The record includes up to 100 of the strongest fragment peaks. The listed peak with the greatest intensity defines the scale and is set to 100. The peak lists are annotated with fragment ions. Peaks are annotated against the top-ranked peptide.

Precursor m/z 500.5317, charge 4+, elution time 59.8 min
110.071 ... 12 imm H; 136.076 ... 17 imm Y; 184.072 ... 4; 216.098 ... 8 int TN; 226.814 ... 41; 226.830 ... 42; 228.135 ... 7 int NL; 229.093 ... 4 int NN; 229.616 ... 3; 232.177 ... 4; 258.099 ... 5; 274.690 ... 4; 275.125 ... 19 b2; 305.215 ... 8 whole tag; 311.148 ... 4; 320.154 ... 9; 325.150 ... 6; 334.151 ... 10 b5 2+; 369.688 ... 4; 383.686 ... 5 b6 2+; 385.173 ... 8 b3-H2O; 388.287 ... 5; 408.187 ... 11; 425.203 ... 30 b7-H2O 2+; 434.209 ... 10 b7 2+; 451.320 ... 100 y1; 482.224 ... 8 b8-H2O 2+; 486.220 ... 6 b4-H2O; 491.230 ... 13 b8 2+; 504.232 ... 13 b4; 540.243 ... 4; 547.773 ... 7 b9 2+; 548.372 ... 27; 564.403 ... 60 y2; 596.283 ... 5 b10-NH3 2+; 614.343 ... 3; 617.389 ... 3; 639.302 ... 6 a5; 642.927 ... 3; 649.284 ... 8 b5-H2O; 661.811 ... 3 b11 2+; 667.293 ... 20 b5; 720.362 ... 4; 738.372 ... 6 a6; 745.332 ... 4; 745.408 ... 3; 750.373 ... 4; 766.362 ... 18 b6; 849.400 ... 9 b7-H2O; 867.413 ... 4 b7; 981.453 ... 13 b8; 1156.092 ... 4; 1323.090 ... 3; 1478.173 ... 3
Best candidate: HHQTYVTNLNNLIK(+304.21)
Certainty: confident
Other candidates: nothing close
Modified residues: a TMTpro tag on K14
Formula: C83[13C]7H144N24[15N]2O25
Calculated monoisotopic mass: 1998.0971 Da
Error: +0.3 ppm
Share of listed intensity explained: 68%
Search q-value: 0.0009
Residues the ladder does not order: Q3-T4

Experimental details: The enzyme used for digestion was trypsin. Spectra from Orbitrap Fusion Lumos.